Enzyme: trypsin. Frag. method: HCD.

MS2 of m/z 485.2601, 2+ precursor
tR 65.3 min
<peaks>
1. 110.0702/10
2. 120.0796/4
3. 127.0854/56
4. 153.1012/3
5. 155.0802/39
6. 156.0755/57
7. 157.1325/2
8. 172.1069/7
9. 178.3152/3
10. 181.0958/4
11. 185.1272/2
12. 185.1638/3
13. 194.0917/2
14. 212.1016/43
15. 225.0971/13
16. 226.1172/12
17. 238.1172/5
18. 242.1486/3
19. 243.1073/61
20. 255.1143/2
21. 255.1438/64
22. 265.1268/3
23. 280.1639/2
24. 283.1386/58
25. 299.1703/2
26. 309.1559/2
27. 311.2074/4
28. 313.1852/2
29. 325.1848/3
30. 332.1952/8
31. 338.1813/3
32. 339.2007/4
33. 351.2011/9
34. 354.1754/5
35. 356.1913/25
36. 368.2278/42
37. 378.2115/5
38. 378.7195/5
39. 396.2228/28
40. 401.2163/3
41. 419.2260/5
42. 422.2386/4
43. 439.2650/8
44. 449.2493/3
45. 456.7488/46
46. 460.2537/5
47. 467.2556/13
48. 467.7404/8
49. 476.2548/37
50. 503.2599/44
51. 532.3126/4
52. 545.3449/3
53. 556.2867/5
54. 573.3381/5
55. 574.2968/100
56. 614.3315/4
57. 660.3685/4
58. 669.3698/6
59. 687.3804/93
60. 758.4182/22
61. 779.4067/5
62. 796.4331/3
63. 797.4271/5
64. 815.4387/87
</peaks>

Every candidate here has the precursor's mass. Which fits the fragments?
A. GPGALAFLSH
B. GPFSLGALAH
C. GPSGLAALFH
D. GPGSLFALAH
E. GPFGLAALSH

Best fit: A
Number of matched b and y ions: 15 for A, 4 for B, 4 for C, 6 for D and 7 for E.

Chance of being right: 0.99
Assigned peaks: 110.07 (H immonium), 120.08 (F immonium), 127.09 (a2), 155.08 (b2), 156.08 (y1), 157.13 (internal AL-CO), 185.13 (internal AL), 194.09 (b3-H2O), 212.10 (b3), 225.10 (y2-H2O), 226.12 (internal PGA), 242.15 (internal GAL), 243.11 (y2), 255.14 (a4), 265.13 (b4-H2O), 283.14 (b4), 313.19 (internal GALA), 332.20 (internal LAF), 338.18 (y3-H2O), 339.20 (internal PGAL), 356.19 (y3), 368.23 (a5), 378.21 (b5-H2O), 396.22 (b5), 419.23 (internal AFLS), 439.27 (a6), 449.25 (b6-H2O), 456.75 (y9++), 467.26 (b6), 476.25 (precursor-H2O++), 503.26 (y4), 556.29 (y5-H2O), 574.30 (y5), 614.33 (b7), 669.37 (y6-H2O), 687.38 (y6), 758.42 (y7), 796.43 (b9-H2O), 797.43 (y8-H2O), 815.44 (y8)